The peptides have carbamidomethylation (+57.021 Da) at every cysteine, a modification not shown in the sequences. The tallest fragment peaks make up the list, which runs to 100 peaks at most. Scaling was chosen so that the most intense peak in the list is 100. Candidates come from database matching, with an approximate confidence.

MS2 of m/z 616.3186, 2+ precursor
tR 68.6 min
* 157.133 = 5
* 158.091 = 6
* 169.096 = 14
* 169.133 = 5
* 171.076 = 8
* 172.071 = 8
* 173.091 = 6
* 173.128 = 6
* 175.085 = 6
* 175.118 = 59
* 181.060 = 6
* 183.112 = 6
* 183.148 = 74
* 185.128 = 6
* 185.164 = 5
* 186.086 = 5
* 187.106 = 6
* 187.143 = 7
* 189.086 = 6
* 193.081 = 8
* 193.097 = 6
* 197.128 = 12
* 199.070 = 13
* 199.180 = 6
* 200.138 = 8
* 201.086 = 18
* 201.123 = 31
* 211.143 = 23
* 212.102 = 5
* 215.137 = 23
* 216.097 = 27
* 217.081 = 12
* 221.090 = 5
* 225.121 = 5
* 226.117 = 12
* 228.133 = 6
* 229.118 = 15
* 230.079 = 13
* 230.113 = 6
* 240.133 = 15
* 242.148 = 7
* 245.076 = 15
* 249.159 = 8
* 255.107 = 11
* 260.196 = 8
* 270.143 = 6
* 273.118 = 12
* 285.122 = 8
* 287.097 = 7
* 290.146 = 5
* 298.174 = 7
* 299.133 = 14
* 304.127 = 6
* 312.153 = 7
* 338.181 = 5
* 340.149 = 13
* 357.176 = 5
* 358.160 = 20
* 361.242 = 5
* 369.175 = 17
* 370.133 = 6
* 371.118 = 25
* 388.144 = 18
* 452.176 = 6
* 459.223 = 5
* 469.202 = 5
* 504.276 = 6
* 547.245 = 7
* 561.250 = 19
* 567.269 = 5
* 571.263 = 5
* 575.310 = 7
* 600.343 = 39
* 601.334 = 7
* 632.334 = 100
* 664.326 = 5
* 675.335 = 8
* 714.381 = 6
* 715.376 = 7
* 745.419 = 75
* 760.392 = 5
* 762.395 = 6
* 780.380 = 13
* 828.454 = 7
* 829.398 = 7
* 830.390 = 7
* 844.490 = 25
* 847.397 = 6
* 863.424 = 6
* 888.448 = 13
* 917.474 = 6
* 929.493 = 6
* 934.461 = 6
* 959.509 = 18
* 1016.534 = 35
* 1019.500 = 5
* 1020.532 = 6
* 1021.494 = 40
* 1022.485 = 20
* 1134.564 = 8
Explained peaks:
- 175.118: y1
- 290.146: y2
- 504.276: y4
- 575.310: y5
- 632.334: y6
- 745.419: y7
- 844.490: y8
- 959.509: y9
- 1016.534: y10
- 216.097: b2
- 273.118: b3
- 388.144: b4
- 829.398: b9
- 158.091: y1-NH3
- 199.070: b2-NH3
- 255.107: b3-H2O
- 370.133: b4-H2O
- 371.118: b4-NH3
- 469.202: b5-H2O
- 212.102: int. GAT-H2O
- 230.113: int. GAT
- 242.148: int. IGA
- 287.097: int. NGD
Proposed peptides:
  TNGDVIGATLDR, very strong
Calculated mass: 1230.6204 Da | Error: +1.8 ppm | Bonds covered: 10 of 11 | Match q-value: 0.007 | Specificity: one end was not made by the enzyme

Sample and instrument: Proteins were proteolysed with trypsin. Instrument used: Q Exactive.